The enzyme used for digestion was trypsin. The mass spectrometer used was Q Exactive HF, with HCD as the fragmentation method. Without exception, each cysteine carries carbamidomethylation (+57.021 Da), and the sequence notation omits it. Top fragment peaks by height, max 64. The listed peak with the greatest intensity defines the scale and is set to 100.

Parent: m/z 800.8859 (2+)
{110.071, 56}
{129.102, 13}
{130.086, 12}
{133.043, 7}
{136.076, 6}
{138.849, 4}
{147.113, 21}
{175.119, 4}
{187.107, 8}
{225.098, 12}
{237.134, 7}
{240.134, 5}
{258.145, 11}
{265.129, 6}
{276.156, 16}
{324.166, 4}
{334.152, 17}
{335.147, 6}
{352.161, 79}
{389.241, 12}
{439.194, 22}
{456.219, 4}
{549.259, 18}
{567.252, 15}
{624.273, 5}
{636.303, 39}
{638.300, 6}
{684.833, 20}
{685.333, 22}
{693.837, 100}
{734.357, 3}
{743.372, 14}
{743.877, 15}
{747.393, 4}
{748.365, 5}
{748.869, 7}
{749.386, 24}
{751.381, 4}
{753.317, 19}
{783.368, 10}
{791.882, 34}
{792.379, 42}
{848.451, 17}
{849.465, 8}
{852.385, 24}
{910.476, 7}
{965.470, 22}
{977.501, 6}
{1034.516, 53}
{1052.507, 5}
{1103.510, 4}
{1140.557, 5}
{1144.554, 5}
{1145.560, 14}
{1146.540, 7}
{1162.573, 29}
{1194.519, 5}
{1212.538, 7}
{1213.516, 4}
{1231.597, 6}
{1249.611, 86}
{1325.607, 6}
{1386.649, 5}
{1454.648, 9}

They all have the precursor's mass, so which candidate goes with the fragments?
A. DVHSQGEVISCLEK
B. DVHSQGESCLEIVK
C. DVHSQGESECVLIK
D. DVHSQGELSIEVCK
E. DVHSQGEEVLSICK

Final answer: A, DVHSQGEVISCLEK.

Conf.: 99%
Annotated peaks:
  110.071 Imm-H
  129.102 y1-H2O
  130.086 y1-NH3
  133.043 Imm-C(cam)
  147.113 y1
  187.107 a2
  225.098 HS internal
  237.134 VH internal
  258.145 y2-H2O
  276.156 y2
  324.166 a3
  334.152 b3-H2O
  352.161 b3
  389.241 y3
  439.194 b4
  567.252 b5
  624.273 b6
  636.303 y5
  684.833 y12-H2O²⁺
  685.333 y12-H2O²⁺ 13C
  693.837 y12²⁺
  743.372 y13²⁺
  743.877 y13²⁺ 13C
  749.386 y6
  753.317 b7
  791.882 prec-H2O²⁺
  792.379 prec-NH3²⁺
  848.451 y7
  852.385 b8
  965.470 b9
  977.501 y8
  1034.516 y9
  1052.507 b10
  1145.560 y10-NH3
  1162.573 y10
  1194.519 b11-H2O
  1212.538 b11
  1231.597 y11-H2O
  1249.611 y11
  1325.607 b12
  1454.648 b13